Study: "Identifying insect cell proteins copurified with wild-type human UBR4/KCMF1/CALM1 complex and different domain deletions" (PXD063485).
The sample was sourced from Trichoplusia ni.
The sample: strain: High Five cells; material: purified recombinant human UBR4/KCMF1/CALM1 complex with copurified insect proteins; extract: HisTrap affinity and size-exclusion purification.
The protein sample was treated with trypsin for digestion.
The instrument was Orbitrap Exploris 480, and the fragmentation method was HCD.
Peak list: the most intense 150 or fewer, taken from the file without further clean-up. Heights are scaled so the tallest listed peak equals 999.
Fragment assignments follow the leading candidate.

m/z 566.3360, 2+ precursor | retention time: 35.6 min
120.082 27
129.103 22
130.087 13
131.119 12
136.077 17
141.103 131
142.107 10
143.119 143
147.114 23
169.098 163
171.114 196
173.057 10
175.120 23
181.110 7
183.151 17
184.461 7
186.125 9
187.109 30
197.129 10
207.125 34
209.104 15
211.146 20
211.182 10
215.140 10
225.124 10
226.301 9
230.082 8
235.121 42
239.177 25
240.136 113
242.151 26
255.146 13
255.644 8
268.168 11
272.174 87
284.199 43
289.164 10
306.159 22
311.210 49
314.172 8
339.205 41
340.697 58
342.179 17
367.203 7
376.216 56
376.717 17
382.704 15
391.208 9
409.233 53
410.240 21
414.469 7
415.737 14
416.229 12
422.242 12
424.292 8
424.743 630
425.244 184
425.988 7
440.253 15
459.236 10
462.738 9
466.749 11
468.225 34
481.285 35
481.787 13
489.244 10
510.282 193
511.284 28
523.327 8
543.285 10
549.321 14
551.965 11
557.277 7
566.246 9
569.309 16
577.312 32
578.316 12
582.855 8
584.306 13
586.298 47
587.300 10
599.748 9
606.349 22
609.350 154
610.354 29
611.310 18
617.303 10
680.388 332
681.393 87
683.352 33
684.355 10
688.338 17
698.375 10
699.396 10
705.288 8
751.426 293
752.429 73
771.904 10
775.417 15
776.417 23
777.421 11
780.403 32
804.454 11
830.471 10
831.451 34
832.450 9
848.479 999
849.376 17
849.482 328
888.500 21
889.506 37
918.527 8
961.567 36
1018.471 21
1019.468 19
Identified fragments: y1 (175.120), y2 (272.174), y3 (409.233), y4 (510.282), y5 (609.350), y6 (680.388), y6 2+ (340.697), y7 (751.426), y7 2+ (376.216), y8 (848.479), y8 2+ (424.743), y9 (961.567), y9 2+ (481.285), b2 (171.114), b3 (284.199), b6 (523.327), y2-NH3 (255.146), y8-H2O (830.471), y8-NH3 (831.451), y8-H2O 2+ (415.737), y8-NH3 2+ (416.229), a2 (143.119), internal PA-CO (141.103), internal PA (169.098), internal LP-CO (183.151), internal HP-CO (207.125), internal LP (211.146), internal HP (235.121), internal PAA (240.136), internal AAV (242.151), internal PAAV (339.205), internal PAAVT (440.253), internal PAAVTH (577.312), internal PA-CO isotope (142.107), y7 2+ isotope (376.717), y3 isotope (410.240), y8 2+ isotope (425.244), y9 2+ isotope (481.787), y4 isotope (511.284), internal PAAVTH isotope (578.316), y5 isotope (610.354), y6 isotope (681.393), y7 isotope (752.429), y8-NH3 isotope (832.450), y8 isotope (849.482)
Call: GLLPAAVTHPR
Estimated probability: 0.99
Error: +1.3 ppm; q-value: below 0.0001; Protein: Coatomer subunit beta' (LOC113504086, A0A7E5WNS7); Residues the ladder does not order: G1-L2